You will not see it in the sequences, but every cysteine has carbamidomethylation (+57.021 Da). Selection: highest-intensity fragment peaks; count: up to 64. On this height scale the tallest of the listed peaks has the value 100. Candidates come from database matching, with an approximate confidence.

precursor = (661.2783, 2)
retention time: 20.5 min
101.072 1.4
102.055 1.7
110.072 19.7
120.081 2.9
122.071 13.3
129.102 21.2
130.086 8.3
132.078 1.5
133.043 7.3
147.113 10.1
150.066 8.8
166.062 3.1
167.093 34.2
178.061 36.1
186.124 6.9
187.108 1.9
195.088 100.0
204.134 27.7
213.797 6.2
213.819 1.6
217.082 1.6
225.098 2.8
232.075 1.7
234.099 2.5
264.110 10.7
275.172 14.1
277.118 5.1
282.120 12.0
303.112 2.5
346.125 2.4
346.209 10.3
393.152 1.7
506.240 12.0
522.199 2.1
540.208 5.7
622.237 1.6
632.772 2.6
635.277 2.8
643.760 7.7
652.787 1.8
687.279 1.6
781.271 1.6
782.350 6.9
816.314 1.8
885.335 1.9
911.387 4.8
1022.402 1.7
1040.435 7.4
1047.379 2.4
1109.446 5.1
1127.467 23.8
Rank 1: GHSEEFECAAGK
Conf.: 0.99
Modified residues: only the fixed ones; Chemical formula: C54H80N16O21S; Calculated mass: 1320.5405 Da; Precursor error: +1.2 ppm; Matched intensity: 81%; Bonds covered: 11 of 11; From protein: Uncharacterized protein (DPMN_031324, A0A9D4RH80)
Assignments:
102.055: Imm-E
110.072: Imm-H
120.081: Imm-F
129.102: y1-H2O
130.086: y1-NH3
133.043: Imm-C(cam)
147.113: y1
167.093: a2
186.124: y2-H2O
187.108: y2-NH3
195.088: b2
204.134: y2
217.082: int. SE
225.098: int. HS
232.075: int. CA
264.110: b3-H2O
275.172: y3
277.118: int. EF
282.120: b3
303.112: int. CAA
346.125: int. SEE
346.209: y4
393.152: b4-H2O
506.240: y5
522.199: b5-H2O
540.208: b5
632.772: y11++
635.277: y6
687.279: b6
782.350: y7
816.314: b7
911.387: y8
1040.435: y9
1047.379: b9
1109.446: y10-H2O
1127.467: y10

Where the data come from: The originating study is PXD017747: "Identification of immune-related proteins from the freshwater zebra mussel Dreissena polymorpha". Species: Dreissena polymorpha. Digest: trypsin. The mass spectrometer used for acquisition was Q Exactive HF.